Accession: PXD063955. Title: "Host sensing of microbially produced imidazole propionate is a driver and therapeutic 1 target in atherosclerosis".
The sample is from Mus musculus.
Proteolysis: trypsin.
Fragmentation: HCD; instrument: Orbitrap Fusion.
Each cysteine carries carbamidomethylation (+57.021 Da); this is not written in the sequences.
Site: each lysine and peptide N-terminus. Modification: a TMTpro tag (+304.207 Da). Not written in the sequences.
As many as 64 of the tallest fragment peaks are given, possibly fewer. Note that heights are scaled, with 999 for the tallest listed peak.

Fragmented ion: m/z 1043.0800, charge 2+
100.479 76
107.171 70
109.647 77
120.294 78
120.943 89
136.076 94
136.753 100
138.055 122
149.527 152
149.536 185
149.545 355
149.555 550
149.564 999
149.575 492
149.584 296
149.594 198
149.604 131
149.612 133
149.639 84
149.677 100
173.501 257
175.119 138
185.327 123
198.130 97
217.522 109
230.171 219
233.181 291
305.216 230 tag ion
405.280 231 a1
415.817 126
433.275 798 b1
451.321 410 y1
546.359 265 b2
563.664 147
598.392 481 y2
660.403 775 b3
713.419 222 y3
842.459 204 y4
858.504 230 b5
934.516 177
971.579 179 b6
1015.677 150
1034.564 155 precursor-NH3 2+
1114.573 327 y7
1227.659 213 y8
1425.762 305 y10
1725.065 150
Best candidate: QINPTLGSQEDFK
Posterior probability: 99%
Formula: C80[13C]14H151N19[15N]4O29; Monoisotopic mass: 2084.1399 Da; Error: +2.7 ppm; Bond coverage: 9 of 12; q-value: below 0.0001; Protein match: Amino acid transporter heavy chain SLC3A2 (Slc3a2, P10852); Observed mass: 2084.145 Da; Stretches of unproven order: P4-T5, G7-Q9